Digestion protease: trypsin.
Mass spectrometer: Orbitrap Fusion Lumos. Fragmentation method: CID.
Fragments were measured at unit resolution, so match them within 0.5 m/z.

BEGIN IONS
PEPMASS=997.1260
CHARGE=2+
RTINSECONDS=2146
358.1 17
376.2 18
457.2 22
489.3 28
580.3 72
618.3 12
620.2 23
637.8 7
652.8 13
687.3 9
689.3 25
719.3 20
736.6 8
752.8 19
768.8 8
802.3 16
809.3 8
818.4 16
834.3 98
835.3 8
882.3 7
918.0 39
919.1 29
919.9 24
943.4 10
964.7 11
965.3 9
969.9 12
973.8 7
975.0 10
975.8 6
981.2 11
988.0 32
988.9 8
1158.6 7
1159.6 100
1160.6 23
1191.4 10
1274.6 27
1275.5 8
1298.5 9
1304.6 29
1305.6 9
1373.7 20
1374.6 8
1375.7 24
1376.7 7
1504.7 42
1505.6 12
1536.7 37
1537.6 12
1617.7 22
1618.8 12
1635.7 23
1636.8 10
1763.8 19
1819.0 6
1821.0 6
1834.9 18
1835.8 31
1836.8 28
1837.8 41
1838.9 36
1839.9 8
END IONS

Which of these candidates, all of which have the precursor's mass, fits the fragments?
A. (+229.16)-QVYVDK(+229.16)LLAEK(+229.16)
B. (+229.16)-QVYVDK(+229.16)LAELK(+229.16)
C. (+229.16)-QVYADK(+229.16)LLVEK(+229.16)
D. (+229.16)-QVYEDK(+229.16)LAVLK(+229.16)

B ((+229.16)-QVYVDK(+229.16)LAELK(+229.16)).

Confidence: confident
Identified fragments: b1+ or y1-H2O+ at 358.1, y1+ at 376.2, b2+ at 457.2, y2+ at 489.3, y6++ at 580.3, y3+ at 618.3, b3+ at 620.2, y7++ at 637.8, b7++ at 652.8, y8++ at 687.3, y4+ at 689.3, b4+ at 719.3, b9++ at 752.8, y9++ at 768.8, y5+ at 802.3, b10++ or y10-H2O++ at 809.3, y10++ at 818.4, b5+ at 834.3, b5+ isotope at 835.3, precursor-H2O++ at 988.0, y6+ at 1159.6, y6+ isotope at 1160.6, b6+ at 1191.4, y7+ at 1274.6, y7+ isotope at 1275.5, b7+ at 1304.6, b7+ isotope at 1305.6, y8+ at 1373.7, y8+ isotope at 1374.6, b8+ at 1375.7, b8+ isotope at 1376.7, b9+ at 1504.7, b9+ isotope at 1505.6, y9+ at 1536.7, y9+ isotope at 1537.6, b10+ at 1617.7, y10+ at 1635.7, y10+ isotope at 1636.8